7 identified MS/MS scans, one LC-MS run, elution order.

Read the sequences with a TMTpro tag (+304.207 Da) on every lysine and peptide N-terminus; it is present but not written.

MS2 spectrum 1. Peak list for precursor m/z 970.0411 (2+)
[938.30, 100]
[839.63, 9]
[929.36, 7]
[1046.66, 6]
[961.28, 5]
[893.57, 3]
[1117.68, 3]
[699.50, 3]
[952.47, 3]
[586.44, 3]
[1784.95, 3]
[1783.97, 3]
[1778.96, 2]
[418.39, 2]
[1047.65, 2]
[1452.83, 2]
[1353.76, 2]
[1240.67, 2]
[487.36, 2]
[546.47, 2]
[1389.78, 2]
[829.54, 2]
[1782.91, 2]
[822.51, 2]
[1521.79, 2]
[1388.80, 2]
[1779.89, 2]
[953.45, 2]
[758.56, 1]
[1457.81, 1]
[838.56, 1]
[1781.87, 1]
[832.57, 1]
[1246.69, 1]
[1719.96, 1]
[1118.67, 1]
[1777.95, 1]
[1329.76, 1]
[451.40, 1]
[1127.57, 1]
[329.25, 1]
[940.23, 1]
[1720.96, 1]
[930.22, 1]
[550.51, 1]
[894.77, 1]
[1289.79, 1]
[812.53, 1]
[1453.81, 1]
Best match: LQM(+15.99)EAPHIIVGTPGR [0.99]
Mass error: -0.3 ppm
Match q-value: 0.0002
Species: Homo sapiens
Fragment annotation:
[938.30, 100] none
[839.63, 9] none
[929.36, 7] none
[1046.66, 6] y10
[961.28, 5] precursor-H2O²⁺
[893.57, 3] b5
[1117.68, 3] y11
[699.50, 3] y7
[952.47, 3] none
[586.44, 3] y6
[1784.95, 3] none
[1783.97, 3] none
[1778.96, 2] none
[418.39, 2] b1
[1047.65, 2] y10 iso1
[1452.83, 2] b10
[1353.76, 2] b9
[1240.67, 2] b8
[487.36, 2] y5
[546.47, 2] b2
[1389.78, 2] none
[829.54, 2] none
[1782.91, 2] none
[822.51, 2] b4
[1521.79, 2] none
[1388.80, 2] none
[1779.89, 2] none
[953.45, 2] none
[758.56, 1] none
[1457.81, 1] none
[838.56, 1] none
[1781.87, 1] none
[832.57, 1] none
[1246.69, 1] none
[1719.96, 1] none
[1118.67, 1] y11 iso1
[1777.95, 1] none
[1329.76, 1] none
[451.40, 1] none
[1127.57, 1] none
[329.25, 1] y3
[940.23, 1] none
[1720.96, 1] none
[930.22, 1] none
[550.51, 1] none
[894.77, 1] b5 iso1
[1289.79, 1] none
[812.53, 1] none
[1453.81, 1] b10 iso1

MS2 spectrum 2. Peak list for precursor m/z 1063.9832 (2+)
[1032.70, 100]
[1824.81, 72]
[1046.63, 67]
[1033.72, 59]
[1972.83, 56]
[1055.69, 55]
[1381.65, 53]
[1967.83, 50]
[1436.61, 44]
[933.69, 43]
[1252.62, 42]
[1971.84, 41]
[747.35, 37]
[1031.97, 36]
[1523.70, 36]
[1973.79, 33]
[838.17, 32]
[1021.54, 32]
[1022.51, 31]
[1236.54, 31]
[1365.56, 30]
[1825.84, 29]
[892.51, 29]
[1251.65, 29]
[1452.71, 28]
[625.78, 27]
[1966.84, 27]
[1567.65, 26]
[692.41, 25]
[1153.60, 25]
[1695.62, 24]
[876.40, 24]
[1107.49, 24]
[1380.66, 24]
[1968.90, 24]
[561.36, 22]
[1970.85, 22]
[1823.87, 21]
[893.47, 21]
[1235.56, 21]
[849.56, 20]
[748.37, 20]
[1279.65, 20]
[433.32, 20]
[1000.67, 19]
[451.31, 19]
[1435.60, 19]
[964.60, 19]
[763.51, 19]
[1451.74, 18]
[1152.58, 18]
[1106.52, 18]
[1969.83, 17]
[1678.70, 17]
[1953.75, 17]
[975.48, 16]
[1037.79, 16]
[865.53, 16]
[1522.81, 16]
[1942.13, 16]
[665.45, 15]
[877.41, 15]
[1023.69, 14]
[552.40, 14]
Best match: QQMAEEMVEAAGEDER [0.99]
Mass error: -2.9 ppm
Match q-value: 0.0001
Species: Homo sapiens
Fragment annotation:
[1032.70, 100] none
[1824.81, 72] none
[1046.63, 67] none
[1033.72, 59] none
[1972.83, 56] none
[1055.69, 55] none
[1381.65, 53] none
[1967.83, 50] none
[1436.61, 44] none
[933.69, 43] none
[1252.62, 42] none
[1971.84, 41] none
[747.35, 37] y7
[1031.97, 36] none
[1523.70, 36] none
[1973.79, 33] none
[838.17, 32] none
[1021.54, 32] b6
[1022.51, 31] none
[1236.54, 31] none
[1365.56, 30] none
[1825.84, 29] none
[892.51, 29] b5
[1251.65, 29] b8
[1452.71, 28] none
[625.78, 27] none
[1966.84, 27] none
[1567.65, 26] none
[692.41, 25] b3
[1153.60, 25] none
[1695.62, 24] none
[876.40, 24] y8
[1107.49, 24] none
[1380.66, 24] b9
[1968.90, 24] none
[561.36, 22] b2
[1970.85, 22] none
[1823.87, 21] b14
[893.47, 21] b5 iso1
[1235.56, 21] y11
[849.56, 20] none
[748.37, 20] y7 iso1
[1279.65, 20] none
[433.32, 20] b1
[1000.67, 19] none
[451.31, 19] none
[1435.60, 19] y13
[964.60, 19] none
[763.51, 19] b4
[1451.74, 18] b10
[1152.58, 18] b7
[1106.52, 18] y10
[1969.83, 17] none
[1678.70, 17] none
[1953.75, 17] none
[975.48, 16] y9
[1037.79, 16] none
[865.53, 16] none
[1522.81, 16] b11
[1942.13, 16] none
[665.45, 15] none
[877.41, 15] y8 iso1
[1023.69, 14] none
[552.40, 14] none

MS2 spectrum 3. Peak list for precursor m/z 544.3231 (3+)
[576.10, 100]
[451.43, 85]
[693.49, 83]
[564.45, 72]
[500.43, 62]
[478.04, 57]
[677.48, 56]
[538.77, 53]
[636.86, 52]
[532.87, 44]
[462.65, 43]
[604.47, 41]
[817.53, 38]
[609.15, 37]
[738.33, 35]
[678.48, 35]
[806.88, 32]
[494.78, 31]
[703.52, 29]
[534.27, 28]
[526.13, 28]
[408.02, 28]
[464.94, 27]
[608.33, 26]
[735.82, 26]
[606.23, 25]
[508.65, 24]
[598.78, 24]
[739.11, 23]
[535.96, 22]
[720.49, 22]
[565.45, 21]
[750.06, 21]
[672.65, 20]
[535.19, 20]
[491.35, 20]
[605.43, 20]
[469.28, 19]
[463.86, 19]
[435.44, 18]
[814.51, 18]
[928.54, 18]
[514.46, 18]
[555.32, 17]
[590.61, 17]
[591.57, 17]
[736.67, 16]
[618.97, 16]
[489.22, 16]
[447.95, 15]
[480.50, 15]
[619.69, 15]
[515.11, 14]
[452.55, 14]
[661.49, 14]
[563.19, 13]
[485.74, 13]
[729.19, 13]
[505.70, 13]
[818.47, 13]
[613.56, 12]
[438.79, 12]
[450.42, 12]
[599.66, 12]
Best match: VSIVNHLEFLR [0.99]
Mass error: -3.2 ppm
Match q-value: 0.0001
Species: Homo sapiens
Fragment annotation:
[576.10, 100] none
[451.43, 85] none
[693.49, 83] none
[564.45, 72] y4
[500.43, 62] none
[478.04, 57] b6²⁺
[677.48, 56] y5
[538.77, 53] precursor-H2O³⁺
[636.86, 52] none
[532.87, 44] none
[462.65, 43] none
[604.47, 41] b3
[817.53, 38] b5
[609.15, 37] none
[738.33, 35] none
[678.48, 35] none
[806.88, 32] none
[494.78, 31] none
[703.52, 29] b4
[534.27, 28] none
[526.13, 28] none
[408.02, 28] y6²⁺
[464.94, 27] y7²⁺
[608.33, 26] none
[735.82, 26] none
[606.23, 25] none
[508.65, 24] none
[598.78, 24] none
[739.11, 23] none
[535.96, 22] none
[720.49, 22] none
[565.45, 21] y4 iso1
[750.06, 21] none
[672.65, 20] b9²⁺
[535.19, 20] none
[491.35, 20] b2
[605.43, 20] b3 iso1
[469.28, 19] none
[463.86, 19] none
[435.44, 18] y3
[814.51, 18] y6
[928.54, 18] y7
[514.46, 18] y8²⁺
[555.32, 17] none
[590.61, 17] none
[591.57, 17] none
[736.67, 16] none
[618.97, 16] none
[489.22, 16] none
[447.95, 15] none
[480.50, 15] none
[619.69, 15] none
[515.11, 14] none
[452.55, 14] none
[661.49, 14] none
[563.19, 13] none
[485.74, 13] none
[729.19, 13] b10²⁺
[505.70, 13] none
[818.47, 13] b5 iso1
[613.56, 12] none
[438.79, 12] none
[450.42, 12] none
[599.66, 12] none

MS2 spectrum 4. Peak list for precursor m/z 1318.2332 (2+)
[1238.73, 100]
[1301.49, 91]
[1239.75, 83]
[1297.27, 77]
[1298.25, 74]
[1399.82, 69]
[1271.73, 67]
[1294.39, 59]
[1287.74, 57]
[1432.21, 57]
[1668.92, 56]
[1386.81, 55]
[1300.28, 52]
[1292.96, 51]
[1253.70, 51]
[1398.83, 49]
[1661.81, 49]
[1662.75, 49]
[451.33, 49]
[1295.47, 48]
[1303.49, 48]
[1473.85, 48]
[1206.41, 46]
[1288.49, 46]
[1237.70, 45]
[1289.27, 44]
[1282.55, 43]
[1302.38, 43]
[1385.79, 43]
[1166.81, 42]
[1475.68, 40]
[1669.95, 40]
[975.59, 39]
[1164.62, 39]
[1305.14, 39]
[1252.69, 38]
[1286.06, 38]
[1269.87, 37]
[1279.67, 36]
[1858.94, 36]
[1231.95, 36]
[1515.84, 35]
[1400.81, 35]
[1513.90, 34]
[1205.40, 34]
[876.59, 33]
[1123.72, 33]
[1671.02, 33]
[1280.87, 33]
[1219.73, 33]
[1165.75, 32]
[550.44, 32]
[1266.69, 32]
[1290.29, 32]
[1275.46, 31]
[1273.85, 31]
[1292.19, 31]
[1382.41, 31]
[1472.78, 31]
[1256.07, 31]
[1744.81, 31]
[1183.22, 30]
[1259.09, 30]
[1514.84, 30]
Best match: LLSEEVFDFSSGQITQVK [0.90]
Mass error: +4.4 ppm
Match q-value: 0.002
Species: Homo sapiens
Fragment annotation:
[1238.73, 100] none
[1301.49, 91] none
[1239.75, 83] none
[1297.27, 77] none
[1298.25, 74] none
[1399.82, 69] none
[1271.73, 67] none
[1294.39, 59] none
[1287.74, 57] none
[1432.21, 57] none
[1668.92, 56] none
[1386.81, 55] none
[1300.28, 52] none
[1292.96, 51] none
[1253.70, 51] none
[1398.83, 49] y10
[1661.81, 49] none
[1662.75, 49] none
[451.33, 49] y1
[1295.47, 48] none
[1303.49, 48] none
[1473.85, 48] none
[1206.41, 46] none
[1288.49, 46] none
[1237.70, 45] b8
[1289.27, 44] none
[1282.55, 43] none
[1302.38, 43] none
[1385.79, 43] none
[1166.81, 42] none
[1475.68, 40] none
[1669.95, 40] none
[975.59, 39] b6
[1164.62, 39] y8
[1305.14, 39] none
[1252.69, 38] none
[1286.06, 38] none
[1269.87, 37] none
[1279.67, 36] none
[1858.94, 36] none
[1231.95, 36] none
[1515.84, 35] none
[1400.81, 35] none
[1513.90, 34] y11
[1205.40, 34] none
[876.59, 33] b5
[1123.72, 33] none
[1671.02, 33] none
[1280.87, 33] none
[1219.73, 33] b8-H2O
[1165.75, 32] y8 iso1
[550.44, 32] y2
[1266.69, 32] none
[1290.29, 32] none
[1275.46, 31] none
[1273.85, 31] none
[1292.19, 31] none
[1382.41, 31] none
[1472.78, 31] none
[1256.07, 31] none
[1744.81, 31] none
[1183.22, 30] none
[1259.09, 30] none
[1514.84, 30] y11 iso1

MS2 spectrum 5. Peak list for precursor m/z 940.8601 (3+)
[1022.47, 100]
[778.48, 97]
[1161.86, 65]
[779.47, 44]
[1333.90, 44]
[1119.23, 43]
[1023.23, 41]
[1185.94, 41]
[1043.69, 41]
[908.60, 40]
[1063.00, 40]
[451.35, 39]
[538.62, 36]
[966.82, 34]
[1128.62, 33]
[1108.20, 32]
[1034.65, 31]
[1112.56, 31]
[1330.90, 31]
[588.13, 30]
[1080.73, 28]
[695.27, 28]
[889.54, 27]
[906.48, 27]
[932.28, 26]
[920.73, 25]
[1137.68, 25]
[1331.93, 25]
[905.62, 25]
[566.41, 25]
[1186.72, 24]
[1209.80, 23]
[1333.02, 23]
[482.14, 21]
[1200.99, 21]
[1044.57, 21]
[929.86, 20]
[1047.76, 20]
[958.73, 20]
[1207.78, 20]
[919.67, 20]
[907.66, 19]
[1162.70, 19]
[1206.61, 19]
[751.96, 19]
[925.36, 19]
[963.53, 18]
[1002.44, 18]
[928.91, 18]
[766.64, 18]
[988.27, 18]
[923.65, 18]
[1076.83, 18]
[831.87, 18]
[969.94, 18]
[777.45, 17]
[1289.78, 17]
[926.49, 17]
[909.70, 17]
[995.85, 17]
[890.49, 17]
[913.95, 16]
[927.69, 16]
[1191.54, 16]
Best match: VTGLTEGLVDVILYHQPDDK [0.99]
Mass error: +0.7 ppm
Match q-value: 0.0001
Species: Homo sapiens
Fragment annotation:
[1022.47, 100] b16²⁺
[778.48, 97] y4
[1161.86, 65] none
[779.47, 44] y4 iso1
[1333.90, 44] none
[1119.23, 43] b18-H2O²⁺
[1023.23, 41] none
[1185.94, 41] b19²⁺
[1043.69, 41] y6
[908.60, 40] none
[1063.00, 40] none
[451.35, 39] y1
[538.62, 36] none
[966.82, 34] none
[1128.62, 33] none
[1108.20, 32] none
[1034.65, 31] none
[1112.56, 31] none
[1330.90, 31] none
[588.13, 30] none
[1080.73, 28] none
[695.27, 28] b11²⁺
[889.54, 27] b14²⁺ or y5-NH3
[906.48, 27] y5
[932.28, 26] none
[920.73, 25] none
[1137.68, 25] none
[1331.93, 25] none
[905.62, 25] b6
[566.41, 25] y2
[1186.72, 24] none
[1209.80, 23] none
[1333.02, 23] none
[482.14, 21] none
[1200.99, 21] none
[1044.57, 21] y6 iso1
[929.86, 20] none
[1047.76, 20] none
[958.73, 20] y14²⁺
[1207.78, 20] none
[919.67, 20] none
[907.66, 19] y5 iso1
[1162.70, 19] none
[1206.61, 19] y7
[751.96, 19] none
[925.36, 19] none
[963.53, 18] none
[1002.44, 18] none
[928.91, 18] none
[766.64, 18] y10²⁺
[988.27, 18] none
[923.65, 18] none
[1076.83, 18] none
[831.87, 18] none
[969.94, 18] none
[777.45, 17] none
[1289.78, 17] b10
[926.49, 17] none
[909.70, 17] none
[995.85, 17] none
[890.49, 17] none
[913.95, 16] none
[927.69, 16] none
[1191.54, 16] none

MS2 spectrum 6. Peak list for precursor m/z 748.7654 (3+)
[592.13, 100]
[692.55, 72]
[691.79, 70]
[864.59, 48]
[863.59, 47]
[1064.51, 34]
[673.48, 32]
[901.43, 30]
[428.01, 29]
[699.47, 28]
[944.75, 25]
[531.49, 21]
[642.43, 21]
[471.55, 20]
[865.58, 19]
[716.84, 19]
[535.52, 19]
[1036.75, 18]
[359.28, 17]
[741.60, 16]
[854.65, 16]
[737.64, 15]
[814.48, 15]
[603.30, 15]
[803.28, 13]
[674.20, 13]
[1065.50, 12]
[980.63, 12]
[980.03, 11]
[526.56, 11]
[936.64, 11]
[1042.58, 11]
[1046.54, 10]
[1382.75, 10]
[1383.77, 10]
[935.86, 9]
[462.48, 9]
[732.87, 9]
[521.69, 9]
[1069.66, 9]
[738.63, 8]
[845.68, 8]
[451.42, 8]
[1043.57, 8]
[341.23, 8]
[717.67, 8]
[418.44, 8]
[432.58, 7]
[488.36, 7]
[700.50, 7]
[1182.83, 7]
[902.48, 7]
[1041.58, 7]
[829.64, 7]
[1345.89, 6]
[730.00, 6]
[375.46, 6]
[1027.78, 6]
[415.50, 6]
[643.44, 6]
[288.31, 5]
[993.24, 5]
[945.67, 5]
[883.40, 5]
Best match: LANFIPWGPASIQVALSR [0.90]
Mass error: -0.3 ppm
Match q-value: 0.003
Fragment annotation:
[592.13, 100] none
[692.55, 72] none
[691.79, 70] y13²⁺
[864.59, 48] none
[863.59, 47] b5
[1064.51, 34] none
[673.48, 32] y6
[901.43, 30] none
[428.01, 29] none
[699.47, 28] none
[944.75, 25] y9
[531.49, 21] none
[642.43, 21] none
[471.55, 20] none
[865.58, 19] none
[716.84, 19] none
[535.52, 19] none
[1036.75, 18] none
[359.28, 17] none
[741.60, 16] none
[854.65, 16] none
[737.64, 15] none
[814.48, 15] none
[603.30, 15] b3
[803.28, 13] none
[674.20, 13] none
[1065.50, 12] none
[980.63, 12] none
[980.03, 11] none
[526.56, 11] none
[936.64, 11] none
[1042.58, 11] none
[1046.54, 10] none
[1382.75, 10] none
[1383.77, 10] none
[935.86, 9] b15²⁺
[462.48, 9] none
[732.87, 9] none
[521.69, 9] y10²⁺
[1069.66, 9] none
[738.63, 8] none
[845.68, 8] b5-H2O
[451.42, 8] none
[1043.57, 8] none
[341.23, 8] none
[717.67, 8] none
[418.44, 8] b1
[432.58, 7] none
[488.36, 7] none
[700.50, 7] none
[1182.83, 7] none
[902.48, 7] none
[1041.58, 7] y10
[829.64, 7] none
[1345.89, 6] none
[730.00, 6] b11²⁺
[375.46, 6] y3
[1027.78, 6] none
[415.50, 6] none
[643.44, 6] none
[288.31, 5] none
[993.24, 5] none
[945.67, 5] y9 iso1
[883.40, 5] none

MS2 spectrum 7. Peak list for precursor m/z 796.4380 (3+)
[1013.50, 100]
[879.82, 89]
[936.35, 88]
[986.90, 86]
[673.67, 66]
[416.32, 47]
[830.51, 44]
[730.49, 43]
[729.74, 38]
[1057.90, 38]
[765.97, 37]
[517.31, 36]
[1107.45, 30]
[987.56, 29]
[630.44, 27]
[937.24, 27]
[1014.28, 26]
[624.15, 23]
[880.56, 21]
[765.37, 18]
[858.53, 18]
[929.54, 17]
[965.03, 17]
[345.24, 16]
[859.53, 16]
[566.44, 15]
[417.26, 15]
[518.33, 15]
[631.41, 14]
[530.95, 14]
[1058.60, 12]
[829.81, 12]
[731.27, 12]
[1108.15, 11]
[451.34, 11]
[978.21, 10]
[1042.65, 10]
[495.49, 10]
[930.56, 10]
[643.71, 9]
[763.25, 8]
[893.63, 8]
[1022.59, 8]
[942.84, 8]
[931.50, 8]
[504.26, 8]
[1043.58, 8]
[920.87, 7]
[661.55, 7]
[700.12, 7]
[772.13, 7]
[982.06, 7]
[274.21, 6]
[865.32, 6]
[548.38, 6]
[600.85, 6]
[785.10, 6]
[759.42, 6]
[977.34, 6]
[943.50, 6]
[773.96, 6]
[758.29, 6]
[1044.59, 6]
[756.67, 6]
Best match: ETPEEVAADVLAEVITAAVR [0.90]
Mass error: +0.2 ppm
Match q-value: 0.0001
Species: Homo sapiens
Fragment annotation:
[1013.50, 100] none
[879.82, 89] b14²⁺
[936.35, 88] b15²⁺
[986.90, 86] b16²⁺
[673.67, 66] b10²⁺
[416.32, 47] y4
[830.51, 44] none
[730.49, 43] none
[729.74, 38] b11²⁺
[1057.90, 38] b18²⁺
[765.97, 37] none
[517.31, 36] y5
[1107.45, 30] b19²⁺
[987.56, 29] none
[630.44, 27] y6
[937.24, 27] none
[1014.28, 26] none
[624.15, 23] none
[880.56, 21] none
[765.37, 18] b12²⁺
[858.53, 18] y8
[929.54, 17] y9
[965.03, 17] none
[345.24, 16] y3
[859.53, 16] none
[566.44, 15] b8²⁺
[417.26, 15] y4 iso1
[518.33, 15] y5 iso1
[631.41, 14] y6 iso1
[530.95, 14] b7²⁺
[1058.60, 12] none
[829.81, 12] b13²⁺
[731.27, 12] none
[1108.15, 11] none
[451.34, 11] none
[978.21, 10] none
[1042.65, 10] y10
[495.49, 10] none
[930.56, 10] y9 iso1
[643.71, 9] none
[763.25, 8] none
[893.63, 8] none
[1022.59, 8] none
[942.84, 8] none
[931.50, 8] none
[504.26, 8] none
[1043.58, 8] y10 iso1
[920.87, 7] none
[661.55, 7] none
[700.12, 7] y14²⁺
[772.13, 7] none
[982.06, 7] none
[274.21, 6] y2
[865.32, 6] none
[548.38, 6] none
[600.85, 6] none
[785.10, 6] none
[759.42, 6] none
[977.34, 6] none
[943.50, 6] none
[773.96, 6] none
[758.29, 6] none
[1044.59, 6] none
[756.67, 6] none

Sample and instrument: Organism(s): Homo sapiens. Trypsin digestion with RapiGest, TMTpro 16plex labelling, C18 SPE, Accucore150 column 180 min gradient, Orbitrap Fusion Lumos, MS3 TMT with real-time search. Sample details: strain: HEK293T; material: cultured cells; extract: AHA-labelled newly synthesized proteins, streptavidin enrichment. Enzyme used for proteolysis: trypsin. Instrument = Orbitrap Fusion Lumos; fragmentation = CID. Expect fragment mass errors of up to 0.5 m/z.